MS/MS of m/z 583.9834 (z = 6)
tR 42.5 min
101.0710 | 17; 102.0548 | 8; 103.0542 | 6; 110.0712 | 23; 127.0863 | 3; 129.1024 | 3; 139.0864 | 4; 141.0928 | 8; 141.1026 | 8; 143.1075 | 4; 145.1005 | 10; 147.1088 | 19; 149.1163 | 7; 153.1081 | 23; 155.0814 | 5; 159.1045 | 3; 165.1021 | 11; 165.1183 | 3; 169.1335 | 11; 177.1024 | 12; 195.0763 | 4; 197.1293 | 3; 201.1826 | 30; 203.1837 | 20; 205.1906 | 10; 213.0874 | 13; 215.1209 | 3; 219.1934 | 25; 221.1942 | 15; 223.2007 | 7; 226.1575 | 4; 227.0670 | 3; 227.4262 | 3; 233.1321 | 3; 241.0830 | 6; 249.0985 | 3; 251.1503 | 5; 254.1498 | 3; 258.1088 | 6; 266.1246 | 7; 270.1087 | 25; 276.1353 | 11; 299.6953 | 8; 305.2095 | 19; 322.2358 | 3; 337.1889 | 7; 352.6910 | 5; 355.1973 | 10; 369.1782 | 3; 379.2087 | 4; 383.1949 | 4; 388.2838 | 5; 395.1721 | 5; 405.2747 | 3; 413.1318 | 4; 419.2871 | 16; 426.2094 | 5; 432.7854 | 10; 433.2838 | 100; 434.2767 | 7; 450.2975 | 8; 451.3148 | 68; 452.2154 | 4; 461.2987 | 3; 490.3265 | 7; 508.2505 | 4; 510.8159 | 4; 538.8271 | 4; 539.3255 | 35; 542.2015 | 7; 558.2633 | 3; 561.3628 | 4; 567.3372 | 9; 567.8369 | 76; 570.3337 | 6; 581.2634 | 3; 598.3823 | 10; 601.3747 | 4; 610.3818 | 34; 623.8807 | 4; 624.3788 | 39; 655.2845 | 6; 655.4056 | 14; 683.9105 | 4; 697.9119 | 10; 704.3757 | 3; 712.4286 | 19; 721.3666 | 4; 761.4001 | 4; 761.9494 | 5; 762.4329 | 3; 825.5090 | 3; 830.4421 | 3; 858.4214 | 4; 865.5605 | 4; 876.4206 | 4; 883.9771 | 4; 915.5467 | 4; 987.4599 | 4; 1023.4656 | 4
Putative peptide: [iTRAQ8plex]-QK[iTRAQ8plex]PDGIFQEDGPVIHQEM[Oxidation]IGGFK[iTRAQ8plex]
Probability correct: 99%
Lower-ranked matches: n/a
Theoretical neutral mass: 3497.8745 Da | Mass error: -5.1 ppm | Explained intensity: 48% | Backbone bonds with an ion: 12 of 22 | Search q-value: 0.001 | Observed mass: 3497.857 Da
Fragment assignments: [(451.3148, "y1"), (598.3823, "y2"), (299.6953, "y2^2"), (655.4056, "y3"), (712.4286, "y4"), (825.5090, "y5"), (865.5605, "b2"), (433.2838, "b2^2"), (539.3255, "b4^2"), (567.8369, "b5^2"), (624.3788, "b6^2"), (697.9119, "b7^2"), (761.9494, "b8^2"), (883.9771, "b10^2"), (405.2747, "a1"), (254.1498, "internal-GPV"), (270.1087, "internal-PDG"), (379.2087, "internal-IHQ"), (508.2505, "internal-IHQE"), (542.2015, "internal-HQEM[Oxidation]"), (101.0710, "Imm-Q"), (102.0548, "Imm-E"), (110.0712, "Imm-H"), (305.2095, "cleaved tag")]

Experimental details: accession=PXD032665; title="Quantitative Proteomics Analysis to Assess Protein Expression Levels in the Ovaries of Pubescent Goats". Species of origin: Capra hircus. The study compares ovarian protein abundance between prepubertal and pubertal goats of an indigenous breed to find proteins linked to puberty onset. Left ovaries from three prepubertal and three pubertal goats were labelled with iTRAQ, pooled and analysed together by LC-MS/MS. Sample conditions: strain: Anhui white goat; material: ovary; itraq mix: prepubertal and pubertal ovaries. For digestion, trypsin was used. Which instrument? Q Exactive HF.